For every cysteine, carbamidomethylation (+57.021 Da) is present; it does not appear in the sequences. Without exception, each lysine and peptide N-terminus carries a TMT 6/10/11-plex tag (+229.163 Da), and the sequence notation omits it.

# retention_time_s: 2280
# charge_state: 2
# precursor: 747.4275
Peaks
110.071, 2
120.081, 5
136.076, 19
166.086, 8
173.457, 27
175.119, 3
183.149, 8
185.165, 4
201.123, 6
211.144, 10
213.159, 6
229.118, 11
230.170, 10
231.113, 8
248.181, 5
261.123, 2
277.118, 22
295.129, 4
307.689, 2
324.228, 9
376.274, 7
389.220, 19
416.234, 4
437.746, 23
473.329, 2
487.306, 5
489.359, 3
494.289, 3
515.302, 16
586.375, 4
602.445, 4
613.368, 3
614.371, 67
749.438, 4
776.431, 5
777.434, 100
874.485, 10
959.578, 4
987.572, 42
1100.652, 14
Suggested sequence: DAVVYPILVEF
Reliability: high
Runners-up: none in contention
Mods: only the fixed ones
Elemental formula: C70[13C]4H113N12[15N]O19
Theoretical neutral mass: 1492.8380 Da
Mass error: +1.6 ppm
Matched intensity: 77%
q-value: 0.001
Protein match: Hypoxia up-regulated protein 1 (HYOU1, Q9Y4L1)
Position in protein: 439-449
Protein's organism: Homo sapiens
Peptide ends: one end was not made by the enzyme
Order not shown by the fragments: D1-A2
Peaks accounted for:
- 120.081: imm. F
- 136.076: imm. Y
- 166.086: y1
- 183.149: internal-PI-CO
- 185.165: internal-LV-CO
- 201.123: internal-VE-CO
- 211.144: internal-PI
- 213.159: internal-LV
- 229.118: internal-VE
- 230.170: whole tag
- 261.123: internal-YP
- 277.118: y2-H2O
- 295.129: y2
- 324.228: internal-PIL
- 416.234: b2
- 487.306: a3
- 515.302: b3
- 586.375: a4
- 614.371: b4
- 749.438: a5
- 777.434: b5
- 874.485: b6
- 959.578: a7
- 987.572: b7
- 1100.652: b8

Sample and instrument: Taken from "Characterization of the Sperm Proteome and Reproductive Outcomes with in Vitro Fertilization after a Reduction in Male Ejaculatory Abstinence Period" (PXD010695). Organism: Homo sapiens. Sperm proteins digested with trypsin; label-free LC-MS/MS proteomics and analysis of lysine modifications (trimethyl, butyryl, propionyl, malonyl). Sample details: material: sperm from semen; clinical group: normal. Protease for the digest: trypsin. Acquisition: HCD on Orbitrap Fusion.